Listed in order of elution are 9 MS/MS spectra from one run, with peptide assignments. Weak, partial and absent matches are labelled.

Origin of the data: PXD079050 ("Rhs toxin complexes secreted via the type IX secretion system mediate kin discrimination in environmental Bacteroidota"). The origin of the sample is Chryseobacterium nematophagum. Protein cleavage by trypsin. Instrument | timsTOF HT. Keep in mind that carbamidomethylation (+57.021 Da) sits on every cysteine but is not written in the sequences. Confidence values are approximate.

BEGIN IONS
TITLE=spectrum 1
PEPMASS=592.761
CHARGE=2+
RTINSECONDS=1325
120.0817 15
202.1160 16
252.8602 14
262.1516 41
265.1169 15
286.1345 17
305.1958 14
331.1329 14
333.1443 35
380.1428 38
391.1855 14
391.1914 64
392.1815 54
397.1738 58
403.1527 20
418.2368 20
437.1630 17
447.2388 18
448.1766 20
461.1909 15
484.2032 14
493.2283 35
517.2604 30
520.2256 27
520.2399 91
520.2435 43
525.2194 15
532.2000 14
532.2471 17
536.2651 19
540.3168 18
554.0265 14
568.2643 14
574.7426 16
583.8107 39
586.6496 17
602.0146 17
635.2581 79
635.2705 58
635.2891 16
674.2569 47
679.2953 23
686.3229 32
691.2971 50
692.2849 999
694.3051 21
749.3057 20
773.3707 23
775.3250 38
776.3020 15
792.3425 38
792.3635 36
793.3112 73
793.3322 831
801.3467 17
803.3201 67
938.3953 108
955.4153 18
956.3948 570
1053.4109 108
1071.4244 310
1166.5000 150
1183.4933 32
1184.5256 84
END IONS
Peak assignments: y2 (262.1516), y3 (391.1914), y4 (520.2399), y5 (635.2581), y6 (692.2849), y7 (793.3322), y7(2+) (397.1738), y8 (956.3948), y9 (1071.4244), b3 (392.1815), b4 (493.2283), y7-H2O (775.3250), y8-H2O (938.3953), y9-H2O (1053.4109), b5-H2O (532.2471), b7-H2O (776.3020), internal YT (265.1169), internal DYT (380.1428)
Candidate: LDYTGN(+0.98)EESR (very high)
Calculated mass: 1183.4993 Da | Bond coverage: 8 of 9 | Protein's organism: Chryseobacterium nematophagum | Order taken from the database: S9-R10

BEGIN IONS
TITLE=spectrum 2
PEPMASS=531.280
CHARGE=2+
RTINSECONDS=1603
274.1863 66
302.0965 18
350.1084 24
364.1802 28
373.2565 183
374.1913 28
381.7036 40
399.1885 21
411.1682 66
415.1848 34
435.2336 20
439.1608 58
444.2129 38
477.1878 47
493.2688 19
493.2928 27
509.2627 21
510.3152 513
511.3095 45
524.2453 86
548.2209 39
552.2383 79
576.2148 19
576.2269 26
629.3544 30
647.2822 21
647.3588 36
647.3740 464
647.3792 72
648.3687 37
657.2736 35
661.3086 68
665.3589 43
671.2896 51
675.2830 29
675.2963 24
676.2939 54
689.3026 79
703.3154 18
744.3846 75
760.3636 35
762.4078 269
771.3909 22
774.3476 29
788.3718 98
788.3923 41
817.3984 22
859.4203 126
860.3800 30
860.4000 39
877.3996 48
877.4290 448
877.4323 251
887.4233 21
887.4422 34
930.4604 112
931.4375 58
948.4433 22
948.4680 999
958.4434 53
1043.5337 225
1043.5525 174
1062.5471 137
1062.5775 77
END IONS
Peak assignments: y2 (274.1863), y3 (373.2565), y4 (510.3152), y5 (647.3740), y6 (762.4078), y6(2+) (381.7036), y7 (877.4290), y8 (948.4680), b4 (415.1848), b5 (552.2383), b6 (689.3026), b7 (788.3718), b8 (887.4422), y4-NH3 (493.2928), y6-H2O (744.3846), y7-H2O (859.4203), y7-NH3 (860.4000), y8-H2O (930.4604), y8-NH3 (931.4375), b6-H2O (671.2896), a5 (524.2453), a6 (661.3086), internal ADD (302.0965), internal HHV (374.1913), internal ADDH (439.1608)
Candidate: IADDHHVVR (very high)
Calculated mass: 1060.5414 Da | Bond coverage: 8 of 8 | Order taken from the database: none

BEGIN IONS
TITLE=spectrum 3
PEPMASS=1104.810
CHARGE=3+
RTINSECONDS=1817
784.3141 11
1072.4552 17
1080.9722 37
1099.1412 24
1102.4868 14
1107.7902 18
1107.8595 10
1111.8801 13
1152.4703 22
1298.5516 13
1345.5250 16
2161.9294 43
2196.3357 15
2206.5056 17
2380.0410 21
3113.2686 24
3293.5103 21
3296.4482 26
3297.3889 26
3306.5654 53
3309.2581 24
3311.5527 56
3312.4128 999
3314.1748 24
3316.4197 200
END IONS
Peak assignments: y12 (1345.5250), y23 (2380.0410), y25(2+) (1298.5516), b11 (1152.4703)
Candidate: VTDASQNTDGYPGGGNVIGYDNNGNM(+15.99)TSHPDK via the M+1 peak (very low) or VTDASQNTDGYPGGGN(+0.98)VIGYDNNGNM(+15.99)TSHPDK (very low) or VTDASQNTDGYPGGGNVIGYDNN(+0.98)GNM(+15.99)TSHPDK (very low)

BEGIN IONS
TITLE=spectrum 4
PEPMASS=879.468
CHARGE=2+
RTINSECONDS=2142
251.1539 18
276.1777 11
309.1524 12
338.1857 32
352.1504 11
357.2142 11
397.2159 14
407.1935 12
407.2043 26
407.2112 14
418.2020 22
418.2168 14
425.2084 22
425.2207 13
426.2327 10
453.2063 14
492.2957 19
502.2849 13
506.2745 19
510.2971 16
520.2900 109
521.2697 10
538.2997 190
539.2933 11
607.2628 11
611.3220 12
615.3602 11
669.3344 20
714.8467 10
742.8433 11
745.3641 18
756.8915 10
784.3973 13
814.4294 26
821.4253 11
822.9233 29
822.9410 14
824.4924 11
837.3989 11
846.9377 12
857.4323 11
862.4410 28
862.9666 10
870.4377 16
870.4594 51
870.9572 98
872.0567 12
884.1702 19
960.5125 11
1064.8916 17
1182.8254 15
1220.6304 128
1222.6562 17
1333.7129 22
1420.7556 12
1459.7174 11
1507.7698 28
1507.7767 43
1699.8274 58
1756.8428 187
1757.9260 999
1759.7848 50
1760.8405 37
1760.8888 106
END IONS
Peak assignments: y4 (418.2020), y9 (960.5125), y11 (1220.6304), y12 (1333.7129), y13 (1420.7556), y14 (1507.7767), y15(2+) (822.9233), b2 (251.1539), b3 (338.1857), b5 (538.2997), b14(2+) (756.8915), b4-H2O (407.2043), b5-H2O (520.2900), precursor-H2O(2+) (870.4594), precursor-NH3(2+) (870.9572), precursor (1757.9260)
Candidate: IHSSIPYTQLTVN(+0.98)GAR (high) or IHSSIPYTQ(+0.98)LTVNGAR (very low)
Calculated mass: 1756.9108 Da | Bond coverage: 8 of 15 | Protein's organism: Chryseobacterium nematophagum | Order taken from the database: P6-Y7, T8-V12, N13-G14, A15-R16

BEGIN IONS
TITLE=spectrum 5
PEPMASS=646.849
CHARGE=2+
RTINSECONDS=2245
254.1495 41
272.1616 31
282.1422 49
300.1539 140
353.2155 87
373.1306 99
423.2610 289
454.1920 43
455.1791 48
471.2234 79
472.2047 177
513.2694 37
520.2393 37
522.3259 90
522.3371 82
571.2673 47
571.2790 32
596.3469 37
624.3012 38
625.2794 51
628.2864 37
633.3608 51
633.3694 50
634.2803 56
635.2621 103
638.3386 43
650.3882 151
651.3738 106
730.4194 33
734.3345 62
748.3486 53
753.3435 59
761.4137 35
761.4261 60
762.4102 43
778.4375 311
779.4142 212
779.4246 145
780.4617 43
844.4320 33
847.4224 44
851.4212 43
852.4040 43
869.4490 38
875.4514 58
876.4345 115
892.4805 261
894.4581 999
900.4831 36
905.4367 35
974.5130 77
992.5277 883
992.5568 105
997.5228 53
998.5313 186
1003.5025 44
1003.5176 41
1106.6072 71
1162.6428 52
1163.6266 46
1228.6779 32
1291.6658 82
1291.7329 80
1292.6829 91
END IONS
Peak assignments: y3 (423.2610), y4 (522.3259), y5 (650.3882), y6 (779.4246), y8 (992.5277), y10 (1162.6428), b3 (300.1539), b5 (513.2694), b8 (869.4490), y5-NH3 (633.3608), y6-NH3 (762.4102), y7-NH3 (876.4345), b3-H2O (282.1422), b6-H2O (624.3012), b6-NH3 (625.2794), b7-NH3 (753.3435), b8-H2O (851.4212), b8-NH3 (852.4040), a3 (272.1616), internal Q(+0.98)QVY (520.2393)
Candidate: EGIVNQ(+0.98)QVYLK via the M+1 peak (moderate) or EGIVNQQ(+0.98)VYLK via the M+1 peak (very low)
Protein's organism: Chryseobacterium nematophagum

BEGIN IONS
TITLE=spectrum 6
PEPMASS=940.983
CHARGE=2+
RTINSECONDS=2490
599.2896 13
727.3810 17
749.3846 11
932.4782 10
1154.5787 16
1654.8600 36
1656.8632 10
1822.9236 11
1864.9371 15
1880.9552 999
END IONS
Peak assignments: y6 (749.3846), y9 (1154.5787), y13 (1654.8600), b5 (599.2896), b6 (727.3810), precursor-NH3(2+) (932.4782), precursor (1880.9552)
Candidate: PELMQKYELLEMQTK (high)
Calculated mass: 1879.9424 Da | Bond coverage: 4 of 14 | Protein's organism: Chryseobacterium nematophagum | Order taken from the database: P1-E2, L3-Q5, Y7-L9, L10-K15

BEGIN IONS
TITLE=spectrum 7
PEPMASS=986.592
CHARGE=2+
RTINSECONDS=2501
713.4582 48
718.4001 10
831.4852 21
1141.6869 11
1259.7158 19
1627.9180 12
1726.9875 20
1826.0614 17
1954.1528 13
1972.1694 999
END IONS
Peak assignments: y7 (713.4582), y11 (1141.6869), b6 (718.4001), b7 (831.4852), b11 (1259.7158), b15 (1627.9180), b16 (1726.9875), b17 (1826.0614), precursor (1972.1694)
Candidate: PKNIQHISIIDPTGIVVK (high)
Calculated mass: 1971.1517 Da | Bond coverage: 6 of 17 | Protein's organism: Chryseobacterium nematophagum | Order taken from the database: P1-H6, S8-D11, P12-I15

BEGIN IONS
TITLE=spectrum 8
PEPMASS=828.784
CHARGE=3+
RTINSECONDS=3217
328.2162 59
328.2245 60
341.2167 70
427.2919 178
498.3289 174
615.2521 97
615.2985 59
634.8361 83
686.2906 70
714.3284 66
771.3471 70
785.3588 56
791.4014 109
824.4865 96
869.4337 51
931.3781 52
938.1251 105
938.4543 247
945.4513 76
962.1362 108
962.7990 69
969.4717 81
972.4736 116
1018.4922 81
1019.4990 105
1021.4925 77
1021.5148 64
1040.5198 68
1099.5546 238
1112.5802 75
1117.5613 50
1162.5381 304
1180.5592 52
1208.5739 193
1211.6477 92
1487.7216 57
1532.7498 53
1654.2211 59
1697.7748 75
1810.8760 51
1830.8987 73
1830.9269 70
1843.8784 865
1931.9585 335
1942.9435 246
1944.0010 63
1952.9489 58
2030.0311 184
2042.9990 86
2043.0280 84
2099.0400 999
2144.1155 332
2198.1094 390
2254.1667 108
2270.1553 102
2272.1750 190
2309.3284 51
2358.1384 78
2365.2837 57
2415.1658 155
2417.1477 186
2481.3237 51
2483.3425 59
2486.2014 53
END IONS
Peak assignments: y7 (791.4014), y10 (1162.5381), y13 (1532.7498), y16 (1830.9269), y17 (1931.9585), y19 (2144.1155), y20 (2272.1750), b3 (341.2167), y20-H2O (2254.1667)
Candidate: VLQLVTNALKLQ(+0.98)PCNPTFVDGR (low)

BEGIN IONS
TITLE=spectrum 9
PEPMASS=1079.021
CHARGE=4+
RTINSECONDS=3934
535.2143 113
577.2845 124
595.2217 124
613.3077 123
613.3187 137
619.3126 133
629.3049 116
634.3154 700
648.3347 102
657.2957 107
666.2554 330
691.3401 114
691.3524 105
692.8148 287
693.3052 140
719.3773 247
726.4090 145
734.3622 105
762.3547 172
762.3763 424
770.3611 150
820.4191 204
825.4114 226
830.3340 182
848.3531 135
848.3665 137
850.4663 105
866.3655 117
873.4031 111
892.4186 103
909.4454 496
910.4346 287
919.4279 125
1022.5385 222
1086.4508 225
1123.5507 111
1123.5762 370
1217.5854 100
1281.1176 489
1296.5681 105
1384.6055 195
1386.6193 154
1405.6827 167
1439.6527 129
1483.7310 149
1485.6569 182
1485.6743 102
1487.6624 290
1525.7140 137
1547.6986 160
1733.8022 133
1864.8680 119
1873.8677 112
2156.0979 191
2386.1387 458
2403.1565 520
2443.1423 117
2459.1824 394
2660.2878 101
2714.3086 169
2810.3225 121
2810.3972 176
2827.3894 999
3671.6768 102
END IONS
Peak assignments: y5 (577.2845), y6 (634.3154), y7 (762.3763), y8 (909.4454), y9 (1022.5385), y10 (1123.5762), y16 (1864.8680), y21 (2403.1565), y23(2+) (1281.1176), y24 (2660.2878), b5 (595.2217), b6 (666.2554), b8 (866.3655), b10 (1086.4508), b13 (1384.6055), b14 (1485.6743), y8-NH3 (892.4186), y13-H2O (1483.7310), y21-NH3 (2386.1387), y22-NH3 (2443.1423), y25-NH3 (2714.3086), y26-H2O (2810.3972), y26-H2O(2+) (1405.6827), b8-H2O (848.3665), b12-NH3 (1296.5681)
Candidate: MDFSNASLGYLNATPAVTGPVDLNFTN(+0.98)TNYTIFQGTNNTK (low) or MDFSNASLGYLNATPAVTGPVDLNFTNTN(+0.98)YTIFQGTNNTK (very low) or MDFSNASLGYLNATPAVTGPVDLN(+0.98)FTNTNYTIFQGTNNTK (very low)